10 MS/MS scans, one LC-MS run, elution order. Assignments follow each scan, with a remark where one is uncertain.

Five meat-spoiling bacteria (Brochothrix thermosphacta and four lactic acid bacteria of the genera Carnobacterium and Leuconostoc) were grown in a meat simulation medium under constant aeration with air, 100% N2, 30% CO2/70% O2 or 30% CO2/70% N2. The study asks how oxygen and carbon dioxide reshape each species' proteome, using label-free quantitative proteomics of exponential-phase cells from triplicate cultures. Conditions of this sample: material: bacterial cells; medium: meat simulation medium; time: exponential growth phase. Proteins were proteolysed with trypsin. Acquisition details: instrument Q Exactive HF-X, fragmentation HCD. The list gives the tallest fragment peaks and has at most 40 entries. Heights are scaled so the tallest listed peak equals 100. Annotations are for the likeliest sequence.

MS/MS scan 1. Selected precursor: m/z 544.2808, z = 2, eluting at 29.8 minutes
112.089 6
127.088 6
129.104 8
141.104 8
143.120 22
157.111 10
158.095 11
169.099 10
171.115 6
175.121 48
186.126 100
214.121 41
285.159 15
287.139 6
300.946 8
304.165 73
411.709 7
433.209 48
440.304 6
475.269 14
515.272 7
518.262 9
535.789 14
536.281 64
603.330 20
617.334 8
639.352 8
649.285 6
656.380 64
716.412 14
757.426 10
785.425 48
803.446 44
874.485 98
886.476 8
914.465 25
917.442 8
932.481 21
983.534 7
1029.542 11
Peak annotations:
y5	518.262
y6 +V	617.334
y9 +DNA	917.442
b2 +GI	171.115
a2	143.120
Best hit: GIDNAVEGANK (confidence 90%)

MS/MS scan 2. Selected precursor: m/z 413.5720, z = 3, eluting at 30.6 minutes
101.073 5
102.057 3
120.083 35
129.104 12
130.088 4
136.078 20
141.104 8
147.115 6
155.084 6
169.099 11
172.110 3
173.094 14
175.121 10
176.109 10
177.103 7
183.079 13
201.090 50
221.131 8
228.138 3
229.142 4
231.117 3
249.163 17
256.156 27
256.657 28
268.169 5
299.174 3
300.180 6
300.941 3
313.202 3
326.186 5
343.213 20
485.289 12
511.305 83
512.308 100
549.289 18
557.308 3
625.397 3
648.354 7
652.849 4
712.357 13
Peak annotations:
y1 +K	147.115
y6	712.357
b3 +RGV	313.202
y1-H2O	129.104
y1-NH3	130.088
Best hit: RGVTIEAIHDK (confidence 90%)

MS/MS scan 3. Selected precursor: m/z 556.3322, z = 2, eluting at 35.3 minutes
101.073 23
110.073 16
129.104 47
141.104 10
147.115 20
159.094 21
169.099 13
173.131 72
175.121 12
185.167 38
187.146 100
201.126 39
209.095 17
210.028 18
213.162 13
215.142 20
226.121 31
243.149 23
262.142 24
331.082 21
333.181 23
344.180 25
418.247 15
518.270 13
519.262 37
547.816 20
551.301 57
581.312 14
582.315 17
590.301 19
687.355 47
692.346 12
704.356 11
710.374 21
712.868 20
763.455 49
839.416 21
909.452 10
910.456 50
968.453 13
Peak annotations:
y1 +R	175.121
prec-NH3^2	547.816
Best hit: RMVVPVTPGR (confidence 60%); alternatively other (confidence 40%)

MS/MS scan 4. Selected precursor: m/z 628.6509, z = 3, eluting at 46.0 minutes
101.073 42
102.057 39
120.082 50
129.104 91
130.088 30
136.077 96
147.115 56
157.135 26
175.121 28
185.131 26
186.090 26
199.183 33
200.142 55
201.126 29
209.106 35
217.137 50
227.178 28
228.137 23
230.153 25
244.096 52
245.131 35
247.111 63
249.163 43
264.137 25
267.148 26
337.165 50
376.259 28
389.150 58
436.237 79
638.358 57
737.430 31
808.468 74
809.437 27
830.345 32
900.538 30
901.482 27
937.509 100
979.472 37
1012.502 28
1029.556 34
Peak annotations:
y1 +K	147.115
y3 +TK	376.259
y5 +FD	638.358
y6 +V	737.430
y7 +A	808.468
y8 +E	937.509
y1-H2O	129.104
y1-NH3	130.088
b3-NH3	389.150
b7-H2O	830.345
a1	101.073
a2	264.137
immonium E	102.057
immonium F	120.082
immonium Y	136.077
Best hit: QYNAEQNVEAVFDTKK (confidence 90%)

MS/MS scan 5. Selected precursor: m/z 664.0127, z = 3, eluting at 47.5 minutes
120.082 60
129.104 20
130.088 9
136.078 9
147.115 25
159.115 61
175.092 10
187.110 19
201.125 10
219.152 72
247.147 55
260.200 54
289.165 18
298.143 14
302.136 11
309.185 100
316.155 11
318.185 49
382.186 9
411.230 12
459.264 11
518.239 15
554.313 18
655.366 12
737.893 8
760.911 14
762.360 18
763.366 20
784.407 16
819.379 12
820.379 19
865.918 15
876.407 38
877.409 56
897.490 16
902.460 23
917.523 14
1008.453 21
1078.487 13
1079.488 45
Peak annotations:
y1 +K	147.115
y2 +L	260.200
y8	917.523
y8^2	459.264
y12^2	737.893
y15^2 +DVD	902.460
b2 +SV	187.110
b3 +D	302.136
b15^2	865.918
y1-H2O	129.104
y1-NH3	130.088
a2	159.115
immonium F	120.082
immonium Y	136.078
Best hit: SVDVDHEKYPNAFLDLK (confidence 90%)
Likely interfering peptide: FVAMGGPFGGDGGR/2 at m/z 662.82, with b2 247.147, y3 289.165, b3 318.185, y6 518.239, y8 762.360, y9 819.379, y10 876.407, y12 1078.487

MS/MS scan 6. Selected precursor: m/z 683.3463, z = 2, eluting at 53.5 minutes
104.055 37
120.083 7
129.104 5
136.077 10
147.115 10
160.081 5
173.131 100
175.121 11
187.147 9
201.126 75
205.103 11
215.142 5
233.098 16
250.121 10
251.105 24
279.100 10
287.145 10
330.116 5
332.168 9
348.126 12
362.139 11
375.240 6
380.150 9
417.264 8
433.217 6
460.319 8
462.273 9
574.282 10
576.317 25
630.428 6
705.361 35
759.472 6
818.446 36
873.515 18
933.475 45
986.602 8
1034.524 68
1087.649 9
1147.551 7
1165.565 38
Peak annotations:
y1 +R	175.121
y3 +SL	375.240
y4 +S	462.273
y5 +N	576.317
y6 +E	705.361
y7 +L	818.446
y8 +D	933.475
y9 +T	1034.524
y10 +M	1165.565
b2 +SL	201.126
b3 +M	332.168
b4 +T	433.217
y10-H2O	1147.551
y10-H2O^2	574.282
a2	173.131
internal-MT-CO	205.103
internal-MT	233.098
internal-MTD-H2O	330.116
internal-MTD	348.126
immonium M	104.055
Best hit: SLMTDLENSSLR (confidence 99%)

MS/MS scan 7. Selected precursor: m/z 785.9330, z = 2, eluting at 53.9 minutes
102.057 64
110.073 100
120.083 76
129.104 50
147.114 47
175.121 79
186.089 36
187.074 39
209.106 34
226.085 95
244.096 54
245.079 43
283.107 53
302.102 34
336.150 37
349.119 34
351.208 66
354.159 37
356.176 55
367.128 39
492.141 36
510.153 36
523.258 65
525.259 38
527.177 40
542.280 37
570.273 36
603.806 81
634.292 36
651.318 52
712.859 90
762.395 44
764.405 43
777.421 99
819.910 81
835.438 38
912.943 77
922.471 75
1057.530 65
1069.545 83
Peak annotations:
y1 +R	175.121
prec-NH3^2	777.421
immonium E	102.057
immonium F	120.083
Best hit: RYVPFFGSSELLR (confidence 60%); alternatively other (confidence 40%)

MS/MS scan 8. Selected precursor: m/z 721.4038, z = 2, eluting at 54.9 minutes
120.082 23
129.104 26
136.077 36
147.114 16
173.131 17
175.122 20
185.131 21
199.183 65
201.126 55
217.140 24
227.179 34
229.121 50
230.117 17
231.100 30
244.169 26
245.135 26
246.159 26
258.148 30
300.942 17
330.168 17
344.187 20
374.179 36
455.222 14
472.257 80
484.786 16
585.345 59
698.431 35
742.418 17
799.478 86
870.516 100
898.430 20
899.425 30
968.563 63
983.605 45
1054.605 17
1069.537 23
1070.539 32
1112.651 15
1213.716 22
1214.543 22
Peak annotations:
y1 +R	175.122
y2 +A	246.159
y4 +PE	472.257
y5 +L	585.345
y6 +L	698.431
y7 +T	799.478
y8 +A	870.516
y9 +L	983.605
y10 +E	1112.651
b2 +VE	229.121
b3 +T	330.168
a2	201.126
internal-LA	185.131
internal-LL-CO	199.183
internal-LL	227.179
internal-ET	231.100
internal-TEL	344.187
Best hit: VETELATLLPEAR (confidence 90%)

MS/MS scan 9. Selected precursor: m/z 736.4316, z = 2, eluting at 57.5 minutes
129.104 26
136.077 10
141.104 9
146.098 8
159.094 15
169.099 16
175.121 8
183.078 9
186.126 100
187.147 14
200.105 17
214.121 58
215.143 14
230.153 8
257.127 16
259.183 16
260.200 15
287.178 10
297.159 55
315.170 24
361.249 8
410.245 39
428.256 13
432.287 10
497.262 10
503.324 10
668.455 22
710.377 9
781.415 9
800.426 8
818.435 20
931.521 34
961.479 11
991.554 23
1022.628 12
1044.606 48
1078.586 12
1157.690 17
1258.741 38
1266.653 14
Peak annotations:
y2 +KL	260.200
y3 +T	361.249
y4 +A	432.287
y5 +A	503.324
y8 +DEA	818.435
y9 +I	931.521
y10 +I	1044.606
y11 +I	1157.690
y12 +T	1258.741
b2 +NV	214.121
b3 +T	315.170
b4 +I	428.256
y8-H2O	800.426
b3-H2O	297.159
b4-H2O	410.245
a2	186.126
a3	287.178
internal-TI-CO	187.147
internal-TI	215.143
internal-TK	230.153
Best hit: NVTIIIDEAAATKL (confidence 99%)

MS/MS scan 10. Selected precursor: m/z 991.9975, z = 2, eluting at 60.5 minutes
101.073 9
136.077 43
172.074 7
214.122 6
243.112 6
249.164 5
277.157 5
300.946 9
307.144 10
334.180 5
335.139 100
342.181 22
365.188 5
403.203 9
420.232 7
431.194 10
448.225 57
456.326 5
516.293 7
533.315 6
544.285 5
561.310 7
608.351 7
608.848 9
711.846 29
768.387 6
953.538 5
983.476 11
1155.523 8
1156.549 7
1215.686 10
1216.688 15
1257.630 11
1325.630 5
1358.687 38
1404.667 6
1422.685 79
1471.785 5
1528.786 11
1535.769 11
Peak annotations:
y9	983.476
y11 +GD	1155.523
y13 +GL	1325.630
y14 +P	1422.685
y14^2	711.846
y15 +I	1535.769
y15^2	768.387
b2 +NG	172.074
b3 +Y	335.139
b4 +I	448.225
b5 +I	561.310
y14-CH4SO	1358.687
y14-H2O	1404.667
b4-NH3	431.194
b5-NH3	544.285
a3	307.144
a4	420.232
a5	533.315
internal-YI-CO	249.164
internal-YI	277.157
internal-GYI	334.180
immonium Y	136.077
Best hit: NGYIIPGLGDAGDRLFGTM[+15.9949] (confidence 90%)